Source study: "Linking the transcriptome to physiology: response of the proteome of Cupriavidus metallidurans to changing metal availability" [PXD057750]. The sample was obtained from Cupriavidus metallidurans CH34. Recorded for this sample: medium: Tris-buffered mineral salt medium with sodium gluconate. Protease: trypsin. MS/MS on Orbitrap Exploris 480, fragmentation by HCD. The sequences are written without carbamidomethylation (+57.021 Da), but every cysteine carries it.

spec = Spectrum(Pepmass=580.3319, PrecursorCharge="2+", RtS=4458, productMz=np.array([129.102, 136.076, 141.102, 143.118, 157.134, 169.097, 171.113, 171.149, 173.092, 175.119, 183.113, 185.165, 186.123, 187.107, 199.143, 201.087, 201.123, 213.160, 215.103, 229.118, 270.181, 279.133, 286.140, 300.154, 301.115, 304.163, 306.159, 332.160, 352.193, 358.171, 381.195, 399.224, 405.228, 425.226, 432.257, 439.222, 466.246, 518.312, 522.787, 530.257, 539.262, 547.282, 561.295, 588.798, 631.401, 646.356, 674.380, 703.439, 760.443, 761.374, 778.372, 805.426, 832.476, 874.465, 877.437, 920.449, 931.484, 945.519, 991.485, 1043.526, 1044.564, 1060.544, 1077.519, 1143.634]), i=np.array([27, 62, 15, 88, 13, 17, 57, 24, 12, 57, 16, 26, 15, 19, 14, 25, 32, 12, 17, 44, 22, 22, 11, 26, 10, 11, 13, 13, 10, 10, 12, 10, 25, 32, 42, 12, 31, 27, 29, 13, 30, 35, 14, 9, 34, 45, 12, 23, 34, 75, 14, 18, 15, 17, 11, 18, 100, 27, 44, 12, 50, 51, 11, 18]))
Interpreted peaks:
y7: 703.439
y8: 832.476
b2: 229.118
y1-H2O: 129.102
b4-H2O: 439.222
a2: 201.123
Peptide call: LDVETAATVIK, very likely, 90%
Theoretical neutral mass: 1158.6496 Da; Precursor error: -0.3 ppm; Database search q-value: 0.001; Protein: Phosphoribosylformylglycinamidine cyclo-ligase (purM, Q1LJ92); Protein positions: 119-129
Likely interfering peptide: VDGQELLVMR, charge 2, m/z 580.31; its peaks: y1 175.119, b2 215.103, y2 306.159, y3 405.228, y4 518.312, y6 760.443, y8 945.519, y9 1060.544